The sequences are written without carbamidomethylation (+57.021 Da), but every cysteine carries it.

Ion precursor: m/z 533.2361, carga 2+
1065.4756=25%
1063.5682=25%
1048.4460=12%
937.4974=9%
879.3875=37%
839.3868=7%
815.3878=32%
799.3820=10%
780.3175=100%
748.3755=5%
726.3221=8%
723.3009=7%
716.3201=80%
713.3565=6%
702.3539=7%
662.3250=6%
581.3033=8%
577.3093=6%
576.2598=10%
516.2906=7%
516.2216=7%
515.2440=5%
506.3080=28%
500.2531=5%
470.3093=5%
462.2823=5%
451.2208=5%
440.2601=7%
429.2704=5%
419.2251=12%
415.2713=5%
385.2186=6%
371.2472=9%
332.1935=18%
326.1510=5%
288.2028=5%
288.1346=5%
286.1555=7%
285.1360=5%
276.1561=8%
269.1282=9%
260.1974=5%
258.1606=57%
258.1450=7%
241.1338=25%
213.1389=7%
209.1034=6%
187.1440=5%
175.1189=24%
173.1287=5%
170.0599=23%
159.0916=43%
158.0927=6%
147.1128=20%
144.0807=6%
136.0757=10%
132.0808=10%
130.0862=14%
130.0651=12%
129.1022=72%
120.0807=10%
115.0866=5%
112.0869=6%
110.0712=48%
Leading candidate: WVGM(ox)NGEEK 0.99
Calculated monoisotopic mass: 1064.4597 Da; Mass error: -1.9 ppm; Matched intensity: 50%; Bonds covered: 6 of 8; Neutral mass: 1064.458 Da
Fragment ions: 129.10 [y1-H2O], 130.09 [y1-NH3], 147.11 [y1], 159.09 [imm. W], 258.15 [y2-H2O], 258.16 [a2], 276.16 [y2], 286.16 [b2], 576.26 [y5], 716.32 [y7-CH4SO], 723.30 [y6], 726.32 [b7-CH4SO], 780.32 [y7], 815.39 [y8-CH4SO], 879.39 [y8]

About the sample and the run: Cleaved with trypsin. For these measurements the instrument was Orbitrap Exploris 480.